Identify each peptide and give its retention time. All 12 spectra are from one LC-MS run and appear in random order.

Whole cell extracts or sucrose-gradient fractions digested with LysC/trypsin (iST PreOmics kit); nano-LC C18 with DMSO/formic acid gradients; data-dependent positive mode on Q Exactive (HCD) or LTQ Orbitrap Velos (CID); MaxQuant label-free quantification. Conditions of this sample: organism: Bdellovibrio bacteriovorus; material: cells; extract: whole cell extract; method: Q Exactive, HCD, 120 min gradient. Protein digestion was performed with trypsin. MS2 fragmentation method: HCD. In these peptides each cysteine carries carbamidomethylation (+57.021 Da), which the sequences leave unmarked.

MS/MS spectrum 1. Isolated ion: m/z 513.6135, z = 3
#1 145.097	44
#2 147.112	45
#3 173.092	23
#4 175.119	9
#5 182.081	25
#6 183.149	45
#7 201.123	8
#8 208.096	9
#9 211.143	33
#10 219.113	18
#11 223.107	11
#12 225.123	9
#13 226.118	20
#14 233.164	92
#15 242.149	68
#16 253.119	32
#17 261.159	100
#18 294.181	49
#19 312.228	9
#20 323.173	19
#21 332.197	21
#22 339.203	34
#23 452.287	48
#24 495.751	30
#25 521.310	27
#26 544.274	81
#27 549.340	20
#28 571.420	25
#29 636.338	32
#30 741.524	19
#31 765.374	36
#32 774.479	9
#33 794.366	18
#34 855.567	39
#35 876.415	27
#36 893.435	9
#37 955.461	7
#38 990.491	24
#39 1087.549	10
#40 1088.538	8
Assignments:
y(1) +K 147.112
y(2) +F 294.181
y(5) +GAV 521.310
y(5)^2 261.159
y(6) +D 636.338
y(7) +E 765.374
y(8) +Q 893.435
y(9) +P 990.491
y(9)^2 495.751
y(10) +P 1087.549
y(10)^2 544.274
b(2) +IQ 242.149
b(3) +P 339.203
b(4) +L 452.287
b(5) +P 549.340
y(8)-NH3 876.415
b(2)-NH3 225.123
int PL-CO 183.149
int PL 211.143
int QP 226.118
int PPQ 323.173
Candidate peptides:
- IQPLPPQEDGAVFK: confident, 99%
Recorded at 95.6 min

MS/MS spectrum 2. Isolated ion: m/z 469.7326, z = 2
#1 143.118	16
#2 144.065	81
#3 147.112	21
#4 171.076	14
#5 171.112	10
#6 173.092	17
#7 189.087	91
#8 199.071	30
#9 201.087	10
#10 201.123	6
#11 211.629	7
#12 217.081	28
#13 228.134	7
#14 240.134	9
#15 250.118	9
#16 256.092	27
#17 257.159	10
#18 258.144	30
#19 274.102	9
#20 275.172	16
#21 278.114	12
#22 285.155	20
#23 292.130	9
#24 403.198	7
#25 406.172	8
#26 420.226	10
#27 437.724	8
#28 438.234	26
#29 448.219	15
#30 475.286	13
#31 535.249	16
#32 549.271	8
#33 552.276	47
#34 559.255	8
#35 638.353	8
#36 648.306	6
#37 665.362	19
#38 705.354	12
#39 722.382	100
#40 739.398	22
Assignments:
y(1) +K 147.112
y(2) +Q 275.172
y(3) +Y 438.234
y(4) +N 552.276
y(5) +L 665.362
y(6) +G 722.382
b(2) +DT 217.081
b(3) +G 274.102
y(2)-H2O 257.159
y(2)-NH3 258.144
y(3)-H2O 420.226
y(4)-NH3 535.249
y(6)-NH3 705.354
b(2)-H2O 199.071
b(3)-H2O 256.092
a(2) 189.087
int GL-CO 143.118
int GL 171.112
int LN 228.134
int NY-CO 250.118
int NY 278.114
int GLN 285.155
int YQ 292.130
int NYQ 406.172
int GLNY 448.219
Candidate peptides:
- DTGLNYQK: confident, 99%
Recorded at 48.5 min

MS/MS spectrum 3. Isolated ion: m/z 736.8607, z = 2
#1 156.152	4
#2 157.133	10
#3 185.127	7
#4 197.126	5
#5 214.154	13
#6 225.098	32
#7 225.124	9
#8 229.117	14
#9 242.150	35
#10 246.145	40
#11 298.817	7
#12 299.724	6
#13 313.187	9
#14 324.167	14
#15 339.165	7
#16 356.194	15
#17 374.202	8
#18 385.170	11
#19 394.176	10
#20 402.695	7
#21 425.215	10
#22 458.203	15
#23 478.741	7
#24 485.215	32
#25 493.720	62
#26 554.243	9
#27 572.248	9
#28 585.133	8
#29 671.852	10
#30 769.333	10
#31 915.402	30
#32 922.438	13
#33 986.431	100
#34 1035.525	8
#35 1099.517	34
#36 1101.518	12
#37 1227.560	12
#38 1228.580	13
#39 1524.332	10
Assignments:
y(2) +LN 246.145
y(3) +Q 374.202
b(2) +SH 225.098
b(3) +V 324.167
b(4) +T 425.215
b(5) +M[Oxidation] 572.248
b(7)^2 +NT 394.176
b(8) +Q 915.402
b(8)^2 458.203
b(9) +A 986.431
b(9)^2 493.720
b(10) +L 1099.517
b(11) +Q 1227.560
y(2)-NH3 229.117
y(3)-H2O 356.194
b(5)-H2O 554.243
b(7)-H2O 769.333
b(7)-H2O^2 385.170
b(9)-CH4SO 922.438
b(9)-NH3^2 485.215
b(10)-CH4SO 1035.525
int AL-CO 157.133
int AL 185.127
int LQ-CO 214.154
int LQ 242.150
int QAL 313.187
Candidate peptides:
- SHVTM[Oxidation]NTQALQLN: confident, 99%
Recorded at 63.7 min

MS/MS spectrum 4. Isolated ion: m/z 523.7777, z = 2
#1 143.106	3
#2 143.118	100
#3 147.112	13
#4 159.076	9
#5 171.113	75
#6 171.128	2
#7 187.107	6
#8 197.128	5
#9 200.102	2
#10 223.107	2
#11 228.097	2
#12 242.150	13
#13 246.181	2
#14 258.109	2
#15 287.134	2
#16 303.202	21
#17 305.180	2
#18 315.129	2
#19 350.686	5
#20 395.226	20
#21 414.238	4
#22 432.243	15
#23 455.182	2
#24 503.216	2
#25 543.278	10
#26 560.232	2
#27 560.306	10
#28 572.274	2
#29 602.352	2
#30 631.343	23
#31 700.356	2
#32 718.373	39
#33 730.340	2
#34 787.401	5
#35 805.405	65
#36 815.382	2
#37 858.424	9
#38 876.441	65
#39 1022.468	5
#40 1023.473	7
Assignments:
y(1) +K 147.112
y(2) +V 246.181
y(3) +G 303.202
y(4) +E 432.243
y(5) +Q 560.306
y(6) +A 631.343
y(7) +S 718.373
y(8) +S 805.405
y(9) +A 876.441
b(2) +GL 171.113
b(3) +A 242.150
y(4)-H2O 414.238
y(5)-NH3 543.278
y(7)-H2O 700.356
y(7)-H2O^2 350.686
y(8)-H2O 787.401
y(9)-H2O 858.424
a(2) 143.118
int AS 159.076
int AQ 200.102
int QE 258.109
int SAQ 287.134
int QEG 315.129
Candidate peptides:
- GLASSAQEGVK: confident, 99%
Recorded at 44.9 min

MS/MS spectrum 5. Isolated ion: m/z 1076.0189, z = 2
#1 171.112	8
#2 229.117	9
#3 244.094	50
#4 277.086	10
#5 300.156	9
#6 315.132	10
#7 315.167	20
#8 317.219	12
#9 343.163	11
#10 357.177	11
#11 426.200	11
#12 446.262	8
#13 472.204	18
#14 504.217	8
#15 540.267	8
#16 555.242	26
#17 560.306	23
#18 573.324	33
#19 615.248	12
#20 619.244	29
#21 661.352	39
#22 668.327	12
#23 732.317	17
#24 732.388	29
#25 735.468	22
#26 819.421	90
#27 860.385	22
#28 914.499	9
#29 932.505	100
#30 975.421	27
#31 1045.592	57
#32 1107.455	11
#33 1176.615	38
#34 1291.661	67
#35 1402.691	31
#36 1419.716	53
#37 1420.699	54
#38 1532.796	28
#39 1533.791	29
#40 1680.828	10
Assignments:
y(3) +AVK 317.219
y(4) +E 446.262
y(5) +N 560.306
y(6) +T 661.352
y(7) +A 732.388
y(8) +S 819.421
y(9) +L 932.505
y(10) +I 1045.592
y(12) +DM 1291.661
y(13) +Q 1419.716
y(14) +L 1532.796
b(3) +AGD 244.094
b(4) +V 343.163
b(5) +E 472.204
b(6) +M[Oxidation] 619.244
b(7) +L 732.317
b(8) +Q 860.385
b(9) +D 975.421
y(9)-H2O 914.499
y(13)-NH3 1402.691
b(6)-CH4SO 555.242
b(7)-CH4SO 668.327
a(4) 315.167
int AV 171.112
int VE 229.117
int EM[Oxidation] 277.086
int EAV 300.156
int NEA 315.132
int LQD 357.177
int M[Oxidation]LQD 504.217
y(14) 13C 1533.791
Candidate peptides:
- AGDVEM[Oxidation]LQDMILSATNEAVK: confident, 99%
Recorded at 135.1 min

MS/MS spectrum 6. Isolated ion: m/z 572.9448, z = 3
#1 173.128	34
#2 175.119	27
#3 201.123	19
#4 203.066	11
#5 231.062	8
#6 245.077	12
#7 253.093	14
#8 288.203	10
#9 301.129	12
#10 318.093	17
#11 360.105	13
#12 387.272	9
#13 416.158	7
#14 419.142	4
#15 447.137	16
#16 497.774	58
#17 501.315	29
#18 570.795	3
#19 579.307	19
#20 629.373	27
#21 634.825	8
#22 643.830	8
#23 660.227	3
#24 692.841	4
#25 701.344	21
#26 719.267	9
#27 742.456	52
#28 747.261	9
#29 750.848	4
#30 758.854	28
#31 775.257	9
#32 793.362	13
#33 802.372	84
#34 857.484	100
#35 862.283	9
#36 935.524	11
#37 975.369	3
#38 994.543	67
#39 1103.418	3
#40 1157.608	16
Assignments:
y(1) +R 175.119
y(2) +I 288.203
y(3) +V 387.272
y(4) +N 501.315
y(5) +Q 629.373
y(6) +L 742.456
y(7) +D 857.484
y(8) +H 994.543
y(8)^2 497.774
y(9) +Y 1157.608
y(9)^2 579.307
y(10)^2 +E 643.830
y(11)^2 +D 701.344
y(12)^2 +D 758.854
y(13)^2 +S 802.372
b(2) +LS 201.123
b(8) 975.369
y(9)-NH3^2 570.795
y(10)-H2O^2 634.825
y(13)-H2O^2 793.362
a(2) 173.128
int SD 203.066
int DD 231.062
int DE 245.077
int HD 253.093
int YH 301.129
int SDD 318.093
int DDE 360.105
int YHD 416.158
int SDDE 447.137
Candidate peptides:
- LSDDEYHDLQNVIR: confident, 99%
Recorded at 96.7 min

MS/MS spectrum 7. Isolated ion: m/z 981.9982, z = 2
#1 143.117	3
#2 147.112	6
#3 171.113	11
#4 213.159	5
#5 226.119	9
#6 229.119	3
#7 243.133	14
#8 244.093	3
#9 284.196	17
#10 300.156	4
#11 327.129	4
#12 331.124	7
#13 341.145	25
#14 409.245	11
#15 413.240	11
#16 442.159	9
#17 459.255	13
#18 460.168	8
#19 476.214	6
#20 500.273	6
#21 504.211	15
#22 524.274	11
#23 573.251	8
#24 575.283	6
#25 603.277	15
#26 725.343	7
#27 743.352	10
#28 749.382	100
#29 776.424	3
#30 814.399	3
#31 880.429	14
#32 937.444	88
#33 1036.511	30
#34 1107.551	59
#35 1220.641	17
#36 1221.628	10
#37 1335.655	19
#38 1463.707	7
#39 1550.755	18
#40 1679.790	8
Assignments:
y(1) +K 147.112
y(3) +YV 409.245
y(4) +D 524.274
y(6) +PQ 749.382
y(7) +M 880.429
y(8) +G 937.444
y(9) +V 1036.511
y(10) +A 1107.551
y(11) +I 1220.641
y(12) +D 1335.655
y(13) +Q 1463.707
y(14) +S 1550.755
y(15) +E 1679.790
b(2) +GL 171.113
b(3) +I 284.196
b(4) +E 413.240
b(5) +S 500.273
b(7) +QD 743.352
b(7)-H2O 725.343
a(2) 143.117
int PQ 226.119
int DI 229.119
int IE 243.133
int QD 244.093
int DIA 300.156
int SQD 331.124
int PQD 341.145
int ESQD 460.168
int PQDY 504.211
int PQDYV 603.277
Candidate peptides:
- GLIESQDIAVGMPQDYVK: confident, 99%
Recorded at 122.0 min

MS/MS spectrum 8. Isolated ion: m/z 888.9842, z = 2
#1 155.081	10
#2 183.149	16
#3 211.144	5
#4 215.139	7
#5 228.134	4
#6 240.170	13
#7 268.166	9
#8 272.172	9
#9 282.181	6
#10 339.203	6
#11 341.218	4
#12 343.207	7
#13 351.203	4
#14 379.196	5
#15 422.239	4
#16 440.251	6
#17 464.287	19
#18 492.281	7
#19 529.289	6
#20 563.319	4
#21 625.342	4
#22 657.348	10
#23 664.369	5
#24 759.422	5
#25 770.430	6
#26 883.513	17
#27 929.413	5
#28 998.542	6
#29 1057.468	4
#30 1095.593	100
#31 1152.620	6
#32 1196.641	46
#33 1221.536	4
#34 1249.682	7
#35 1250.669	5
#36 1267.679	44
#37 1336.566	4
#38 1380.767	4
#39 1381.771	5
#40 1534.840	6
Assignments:
y(2) +PR 272.172
y(3) +A 343.207
y(4) +W 529.289
y(5) +Q 657.348
y(6) +I 770.430
y(7) +L 883.513
y(8) +D 998.542
y(9) +P 1095.593
y(10) +T 1196.641
y(11) +A 1267.679
y(12) +I 1380.767
y(14) +GP 1534.840
y(11)-H2O^2 625.342
b(4)-H2O 379.196
b(5)-H2O 492.281
b(6)-H2O 563.319
b(7)-H2O 664.369
a(2) 215.139
int GP 155.081
int PI-CO 183.149
int PI 211.144
int IGP 268.166
int PIA 282.181
int GPIA 339.203
y(12) 13C 1381.771
Candidate peptides:
- EIGPIATPDLIQWAPR: confident, 99%
Recorded at 131.7 min

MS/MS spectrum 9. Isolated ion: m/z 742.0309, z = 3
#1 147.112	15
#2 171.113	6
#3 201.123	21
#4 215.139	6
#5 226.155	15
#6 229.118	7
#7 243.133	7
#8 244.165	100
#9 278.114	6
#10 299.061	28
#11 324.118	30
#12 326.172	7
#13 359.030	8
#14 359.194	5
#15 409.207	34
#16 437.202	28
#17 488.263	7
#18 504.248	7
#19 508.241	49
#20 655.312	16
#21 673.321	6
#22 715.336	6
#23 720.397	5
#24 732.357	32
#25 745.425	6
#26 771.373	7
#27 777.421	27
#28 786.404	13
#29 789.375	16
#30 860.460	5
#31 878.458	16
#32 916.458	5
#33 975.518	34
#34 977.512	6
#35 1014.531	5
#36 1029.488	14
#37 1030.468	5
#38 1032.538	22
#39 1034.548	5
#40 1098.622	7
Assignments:
y(1) +K 147.112
y(2) +P 244.165
y(3) +D 359.194
y(6) +TFI 720.397
y(7) +G 777.421
y(8) +T 878.458
y(9) +P 975.518
y(9)^2 488.263
y(10) +G 1032.538
b(6) 673.321
b(7) +L 786.404
b(9) +EN 1029.488
y(2)-H2O 226.155
y(8)-H2O 860.460
y(10)-H2O 1014.531
b(3)-H2O 324.118
b(4)-H2O 437.202
b(5)-H2O 508.241
b(6)-H2O 655.312
int DL-CO 201.123
int LE-CO 215.139
int DL 229.118
int LE 243.133
int NY 278.114
int PDL 326.172
int FLEN 504.248
Candidate peptides:
- EPDLAFLENYGPTGTFIDPK: confident, 99%
Recorded at 134.7 min

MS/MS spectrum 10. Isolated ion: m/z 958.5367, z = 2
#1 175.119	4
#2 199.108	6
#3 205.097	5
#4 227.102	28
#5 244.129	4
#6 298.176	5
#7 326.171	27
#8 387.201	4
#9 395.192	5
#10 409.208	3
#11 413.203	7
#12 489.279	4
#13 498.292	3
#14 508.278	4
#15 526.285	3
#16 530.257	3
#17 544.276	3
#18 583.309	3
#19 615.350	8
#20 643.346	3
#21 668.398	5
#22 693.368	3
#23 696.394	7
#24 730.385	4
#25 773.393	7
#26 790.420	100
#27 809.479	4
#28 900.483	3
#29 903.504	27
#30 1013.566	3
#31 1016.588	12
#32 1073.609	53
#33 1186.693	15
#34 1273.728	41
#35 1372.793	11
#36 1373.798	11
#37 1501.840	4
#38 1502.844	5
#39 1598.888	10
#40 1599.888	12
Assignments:
y(1) +R 175.119
y(5) 489.279
y(7) +GF 693.368
y(8) +P 790.420
y(9) +I 903.504
y(10) +L 1016.588
y(11) +G 1073.609
y(12) +L 1186.693
y(13) +S 1273.728
y(14) +V 1372.793
y(15) +E 1501.840
y(16) +P 1598.888
b(2) +FG 205.097
b(5) +LPE 544.276
b(6) +V 643.346
b(9) +SLG 900.483
b(10) +L 1013.566
y(8)-NH3 773.393
a(6) 615.350
int PE-CO 199.108
int PE 227.102
int PEV 326.171
int PEVS 413.203
int PEVSL 526.285
int PEVSLG 583.309
y(14) 13C 1373.798
y(15) 13C 1502.844
y(16) 13C 1599.888
Candidate peptides:
- FGLPEVSLGLIPGFGGTVR: confident, 99%
Recorded at 138.8 min

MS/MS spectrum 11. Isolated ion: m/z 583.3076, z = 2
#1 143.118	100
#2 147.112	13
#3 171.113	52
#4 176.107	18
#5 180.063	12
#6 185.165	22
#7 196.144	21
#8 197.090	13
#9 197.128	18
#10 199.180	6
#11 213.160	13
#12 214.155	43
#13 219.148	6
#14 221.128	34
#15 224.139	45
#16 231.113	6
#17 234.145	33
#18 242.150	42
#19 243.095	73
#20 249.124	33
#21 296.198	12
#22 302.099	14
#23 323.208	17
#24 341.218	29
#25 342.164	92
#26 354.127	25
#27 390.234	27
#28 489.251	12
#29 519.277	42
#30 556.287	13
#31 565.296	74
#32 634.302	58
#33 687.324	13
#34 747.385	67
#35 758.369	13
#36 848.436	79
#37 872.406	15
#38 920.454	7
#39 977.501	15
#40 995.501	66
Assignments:
y(1) +K 147.112
y(2) +S 234.145
y(4) +GV 390.234
y(5) +E 519.277
y(6) +D 634.302
y(7) +L 747.385
y(8) +T 848.436
y(9) +F 995.501
b(2) +AV 171.113
y(9)-H2O 977.501
y(9)-H2O^2 489.251
b(7)-H2O 758.369
a(2) 143.118
int FT-CO 221.128
int FT-H2O 231.113
int FT 249.124
int DEG 302.099
Candidate peptides:
- AVFTLDEGVSK: confident, 99%
Recorded at 91.5 min

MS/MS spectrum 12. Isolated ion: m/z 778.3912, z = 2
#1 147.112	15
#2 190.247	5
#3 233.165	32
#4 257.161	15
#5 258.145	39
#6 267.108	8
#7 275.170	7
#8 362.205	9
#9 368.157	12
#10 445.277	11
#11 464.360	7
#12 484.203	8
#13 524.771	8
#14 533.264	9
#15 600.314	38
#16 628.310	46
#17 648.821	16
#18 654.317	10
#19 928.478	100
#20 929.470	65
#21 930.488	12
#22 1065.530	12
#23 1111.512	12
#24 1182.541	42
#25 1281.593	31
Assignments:
y(1) +K 147.112
y(2) +Q 275.170
y(4) +AV 445.277
y(9) 928.478
y(10) +H 1065.530
y(10)^2 533.264
b(3) +FIT 362.205
b(5) +EH 628.310
b(10) 1111.512
b(11) +A 1182.541
b(12) +V 1281.593
y(2)-H2O 257.161
y(2)-NH3 258.145
a(2) 233.165
a(5) 600.314
int EH 267.108
int TEH 368.157
int PEAAD 484.203
Candidate peptides:
- FITEHPEAADAVQK: confident, 99%
Recorded at 57.8 min